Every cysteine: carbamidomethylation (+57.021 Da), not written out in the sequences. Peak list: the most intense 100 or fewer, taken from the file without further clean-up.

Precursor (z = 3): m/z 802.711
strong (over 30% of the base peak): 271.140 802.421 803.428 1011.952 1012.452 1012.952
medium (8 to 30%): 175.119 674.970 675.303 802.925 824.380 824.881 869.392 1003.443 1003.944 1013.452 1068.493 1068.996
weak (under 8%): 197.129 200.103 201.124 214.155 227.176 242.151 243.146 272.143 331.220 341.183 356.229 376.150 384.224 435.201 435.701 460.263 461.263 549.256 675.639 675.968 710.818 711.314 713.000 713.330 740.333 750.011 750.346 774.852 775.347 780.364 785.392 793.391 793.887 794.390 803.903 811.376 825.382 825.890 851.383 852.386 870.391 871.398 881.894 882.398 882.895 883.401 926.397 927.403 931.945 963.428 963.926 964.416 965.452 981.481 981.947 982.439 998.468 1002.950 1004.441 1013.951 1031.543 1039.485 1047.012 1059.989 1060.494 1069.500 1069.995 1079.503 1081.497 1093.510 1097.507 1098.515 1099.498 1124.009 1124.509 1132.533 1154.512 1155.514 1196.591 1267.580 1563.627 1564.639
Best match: AAQLPYDVQHADIDYMDERR
Conf.: 0.99
Mods: none
Calculated mass: 2405.1070 Da
Explained intensity: 64%
Bonds covered: 13 of 19
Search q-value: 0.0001
Residues the ladder does not order: H10-D12, I13-D14, Y15-D17
Ions assigned: y16++ iso1 (1012.452), y16++ (1011.952), y16++ iso2 (1012.952), b3 (271.140), y16++ iso3 (1013.452), y16-NH3++ (1003.443), y13++ (824.380), y17++ iso1 (1068.996), y17++ (1068.493), y13++ iso1 (824.881), y16-NH3++ iso1 (1003.944), y6 (869.392), y1 (175.119), y15++ iso1 (963.926), y3 (460.263), y8 (1097.507), y15++ (963.428), y17++ iso2 (1069.500), y16-H2O++ (1002.950), y14++ iso1 (882.398), y14++ (881.894), y16-NH3++ iso2 (1004.441), b4 (384.224), internal QL-CO (214.155), y13++ iso2 (825.382), b3 iso1 (272.143), internal AQ (200.103), y11++ (710.818), y6-H2O (851.383), y6 iso1 (870.391), y8 iso1 (1098.515), y6++ (435.201), y2 (331.220), y12++ (774.852), y14++ iso2 (882.895), y18-NH3++ iso1 (1124.509), a3 (243.146), y11++ iso1 (711.314), internal PYD (376.150), y17++ iso3 (1069.995), a4 (356.229), internal PYDVQH (740.333), y17-NH3++ iso1 (1060.494), y8-H2O (1079.503), y13++ iso3 (825.890), internal QL (242.151), y18-NH3++ (1124.009), y8++ (549.256), y17-NH3++ (1059.989), y6-H2O iso1 (852.386), y6++ iso1 (435.701), y18++ (1132.533), y14++ iso3 (883.401), y3 iso1 (461.263), y6 iso2 (871.398)

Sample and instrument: Proteins were subjected to digestion with trypsin.